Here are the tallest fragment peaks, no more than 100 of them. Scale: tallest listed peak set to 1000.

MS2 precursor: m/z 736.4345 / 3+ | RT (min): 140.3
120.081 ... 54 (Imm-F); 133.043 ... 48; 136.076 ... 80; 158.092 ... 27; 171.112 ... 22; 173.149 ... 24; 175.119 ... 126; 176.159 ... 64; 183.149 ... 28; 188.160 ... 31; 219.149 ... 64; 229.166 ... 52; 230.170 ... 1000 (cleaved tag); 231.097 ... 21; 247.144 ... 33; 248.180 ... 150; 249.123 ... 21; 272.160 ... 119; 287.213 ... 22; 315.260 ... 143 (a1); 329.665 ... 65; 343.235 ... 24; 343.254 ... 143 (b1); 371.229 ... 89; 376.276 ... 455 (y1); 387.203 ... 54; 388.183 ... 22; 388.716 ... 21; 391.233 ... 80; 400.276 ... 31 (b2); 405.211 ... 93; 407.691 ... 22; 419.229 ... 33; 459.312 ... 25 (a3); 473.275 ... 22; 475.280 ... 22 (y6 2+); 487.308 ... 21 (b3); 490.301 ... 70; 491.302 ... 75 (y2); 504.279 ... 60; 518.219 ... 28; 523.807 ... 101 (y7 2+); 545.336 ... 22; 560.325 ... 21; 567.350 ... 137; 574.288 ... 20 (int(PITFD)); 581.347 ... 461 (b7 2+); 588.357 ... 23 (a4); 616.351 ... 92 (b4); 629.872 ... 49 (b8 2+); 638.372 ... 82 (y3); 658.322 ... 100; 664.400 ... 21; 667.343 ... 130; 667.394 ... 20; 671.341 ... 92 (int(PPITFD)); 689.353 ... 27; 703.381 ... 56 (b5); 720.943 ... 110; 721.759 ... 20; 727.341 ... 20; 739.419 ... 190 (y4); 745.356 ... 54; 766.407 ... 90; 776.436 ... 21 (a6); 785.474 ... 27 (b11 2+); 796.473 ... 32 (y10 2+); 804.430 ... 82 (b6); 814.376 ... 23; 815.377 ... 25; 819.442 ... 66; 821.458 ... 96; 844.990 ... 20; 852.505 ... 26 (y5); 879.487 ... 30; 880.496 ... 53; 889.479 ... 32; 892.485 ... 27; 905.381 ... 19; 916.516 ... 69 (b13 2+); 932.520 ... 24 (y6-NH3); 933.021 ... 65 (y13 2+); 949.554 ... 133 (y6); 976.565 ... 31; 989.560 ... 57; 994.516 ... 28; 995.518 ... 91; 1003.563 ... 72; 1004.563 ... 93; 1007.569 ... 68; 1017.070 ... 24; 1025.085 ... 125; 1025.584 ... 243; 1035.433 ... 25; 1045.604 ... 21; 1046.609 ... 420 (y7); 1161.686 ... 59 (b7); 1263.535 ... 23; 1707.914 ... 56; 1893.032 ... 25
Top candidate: [+229.1629]-IGSESTK[+229.1629]PPITFDK[+229.1629]
Certainty: almost certain, 99%
Modified residues: a TMT 6/10/11-plex tag on the N-terminus, a TMT 6/10/11-plex tag on K7 and a TMT 6/10/11-plex tag on K14; Calculated mass: 2206.2818 Da; Mass error: -0.0 ppm; Share of listed intensity explained: 52%; Cleavages seen: 13 of 13; Measured neutral mass: 2206.282 Da; Stretches of unproven order: none

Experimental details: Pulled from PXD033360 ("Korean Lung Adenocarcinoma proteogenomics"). The sample comes from Homo sapiens. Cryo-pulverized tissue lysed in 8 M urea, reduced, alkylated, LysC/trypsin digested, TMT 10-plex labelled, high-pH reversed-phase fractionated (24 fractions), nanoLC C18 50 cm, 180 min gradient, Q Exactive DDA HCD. Conditions of this sample: material: lung tissue; clinical group: never-smoker lung adenocarcinoma without EGFR or ALK alteration; extract: tryptic peptides, high-pH reversed-phase fraction, global proteome; fraction: 12. Digestion enzyme: trypsin. Note that the data were acquired on Q Exactive with HCD fragmentation.